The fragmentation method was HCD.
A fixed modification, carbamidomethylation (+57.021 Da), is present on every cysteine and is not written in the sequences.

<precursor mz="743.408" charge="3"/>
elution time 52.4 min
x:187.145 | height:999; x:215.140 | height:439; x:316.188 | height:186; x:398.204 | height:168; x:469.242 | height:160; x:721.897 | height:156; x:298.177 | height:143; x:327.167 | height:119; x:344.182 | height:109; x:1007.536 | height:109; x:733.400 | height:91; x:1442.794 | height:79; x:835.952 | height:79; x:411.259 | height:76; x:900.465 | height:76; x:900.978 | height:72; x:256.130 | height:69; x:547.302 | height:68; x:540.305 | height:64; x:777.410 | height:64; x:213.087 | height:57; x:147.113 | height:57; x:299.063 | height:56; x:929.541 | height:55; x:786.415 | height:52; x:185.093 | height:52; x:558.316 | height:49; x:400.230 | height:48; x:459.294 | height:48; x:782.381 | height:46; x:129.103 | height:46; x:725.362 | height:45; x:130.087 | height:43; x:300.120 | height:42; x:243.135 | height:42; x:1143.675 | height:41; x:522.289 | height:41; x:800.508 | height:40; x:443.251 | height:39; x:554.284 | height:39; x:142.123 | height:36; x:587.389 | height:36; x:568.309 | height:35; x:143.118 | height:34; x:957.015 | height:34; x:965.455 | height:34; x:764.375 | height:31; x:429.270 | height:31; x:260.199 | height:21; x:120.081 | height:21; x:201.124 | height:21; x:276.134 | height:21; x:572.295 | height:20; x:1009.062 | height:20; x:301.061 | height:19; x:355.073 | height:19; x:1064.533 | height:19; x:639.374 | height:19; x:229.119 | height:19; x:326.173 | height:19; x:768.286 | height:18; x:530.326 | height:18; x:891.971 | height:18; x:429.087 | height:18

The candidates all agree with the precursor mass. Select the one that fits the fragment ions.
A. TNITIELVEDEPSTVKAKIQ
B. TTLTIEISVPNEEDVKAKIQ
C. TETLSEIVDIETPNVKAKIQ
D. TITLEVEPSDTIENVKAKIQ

Result: D, TITLEVEPSDTIENVKAKIQ. Count of matched b and y ions: 2 for A, 5 for B, 3 for C and 16 for D.

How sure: firm, 99%
Identified fragments:
185.093: internal PS
187.145: a2
201.124: internal EV-CO
215.140: b2
229.119: internal EV
243.135: y2-NH3
298.177: b3-H2O
300.120: internal PSD
316.188: b3
326.173: internal VEP
344.182: internal TLE
411.259: b4-H2O
429.270: b4
443.251: internal TLEV
459.294: y4
540.305: b5-H2O
558.316: b5
587.389: y5
639.374: b6-H2O
721.897: y13 2+
777.410: y14-H2O 2+
786.415: b7
800.508: y7
835.952: y15 2+
891.971: y16-NH3 2+
900.465: y16 2+
929.541: y8
957.015: y17 2+
1007.536: y18 2+
1143.675: y10
1442.794: y13